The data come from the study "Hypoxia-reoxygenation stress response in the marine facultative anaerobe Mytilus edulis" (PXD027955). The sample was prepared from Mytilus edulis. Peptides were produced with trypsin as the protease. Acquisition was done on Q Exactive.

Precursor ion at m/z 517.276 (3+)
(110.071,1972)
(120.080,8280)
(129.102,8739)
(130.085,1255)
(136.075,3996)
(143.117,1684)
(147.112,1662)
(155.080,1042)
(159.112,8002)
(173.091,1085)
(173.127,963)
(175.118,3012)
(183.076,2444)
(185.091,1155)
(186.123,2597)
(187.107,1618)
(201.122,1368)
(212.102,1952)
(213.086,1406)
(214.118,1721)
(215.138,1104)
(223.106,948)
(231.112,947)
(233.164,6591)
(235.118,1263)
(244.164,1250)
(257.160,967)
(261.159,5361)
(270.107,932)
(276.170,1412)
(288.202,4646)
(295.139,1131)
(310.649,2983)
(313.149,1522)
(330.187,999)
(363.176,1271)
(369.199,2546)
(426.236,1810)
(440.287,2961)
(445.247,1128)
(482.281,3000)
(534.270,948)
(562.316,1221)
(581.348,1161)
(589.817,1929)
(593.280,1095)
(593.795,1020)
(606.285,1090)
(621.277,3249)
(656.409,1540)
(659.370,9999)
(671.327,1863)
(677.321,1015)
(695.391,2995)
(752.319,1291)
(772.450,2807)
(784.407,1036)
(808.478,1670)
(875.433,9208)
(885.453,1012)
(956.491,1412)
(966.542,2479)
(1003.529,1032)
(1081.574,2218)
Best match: EAGLPDGTLNVIHGR selected as M+1 - 0.90 / SVNVFKPNNFDLR - 0.05
The fragments do not clearly separate these candidates.
PTMs: none
Chemical formula: C66H109N21O22
Neutral mass: 1548.806 Da (M+1 peak)
Residues whose order the peaks leave open: E1-L4, G7-T8, H13-G14
Identified fragments for the leading candidate:
(110.071,1972) "imm. H"
(120.080,8280) "unassigned"
(129.102,8739) "unassigned"
(130.085,1255) "unassigned"
(136.075,3996) "unassigned"
(143.117,1684) "unassigned"
(147.112,1662) "unassigned"
(155.080,1042) "unassigned"
(159.112,8002) "unassigned"
(173.091,1085) "a(2)+"
(173.127,963) "unassigned"
(175.118,3012) "y(1)+"
(183.076,2444) "b(2)-H2O+"
(185.091,1155) "unassigned"
(186.123,2597) "unassigned"
(187.107,1618) "unassigned"
(201.122,1368) "unassigned"
(212.102,1952) "unassigned"
(213.086,1406) "unassigned"
(214.118,1721) "unassigned"
(215.138,1104) "unassigned"
(223.106,948) "unassigned"
(231.112,947) "unassigned"
(233.164,6591) "unassigned"
(235.118,1263) "unassigned"
(244.164,1250) "unassigned"
(257.160,967) "unassigned"
(261.159,5361) "unassigned"
(270.107,932) "unassigned"
(276.170,1412) "unassigned"
(288.202,4646) "unassigned"
(295.139,1131) "unassigned"
(310.649,2983) "unassigned"
(313.149,1522) "unassigned"
(330.187,999) "unassigned"
(363.176,1271) "unassigned"
(369.199,2546) "y(3)+"
(426.236,1810) "unassigned"
(440.287,2961) "unassigned"
(445.247,1128) "unassigned"
(482.281,3000) "y(4)+"
(534.270,948) "unassigned"
(562.316,1221) "unassigned"
(581.348,1161) "y(5)+"
(589.817,1929) "y(11)++"
(593.280,1095) "unassigned"
(593.795,1020) "unassigned"
(606.285,1090) "unassigned"
(621.277,3249) "unassigned"
(656.409,1540) "unassigned"
(659.370,9999) "unassigned"
(671.327,1863) "unassigned"
(677.321,1015) "unassigned"
(695.391,2995) "y(6)+"
(752.319,1291) "unassigned"
(772.450,2807) "unassigned"
(784.407,1036) "unassigned"
(808.478,1670) "y(7)+"
(875.433,9208) "unassigned"
(885.453,1012) "unassigned"
(956.491,1412) "unassigned"
(966.542,2479) "y(9)+"
(1003.529,1032) "unassigned"
(1081.574,2218) "y(10)+"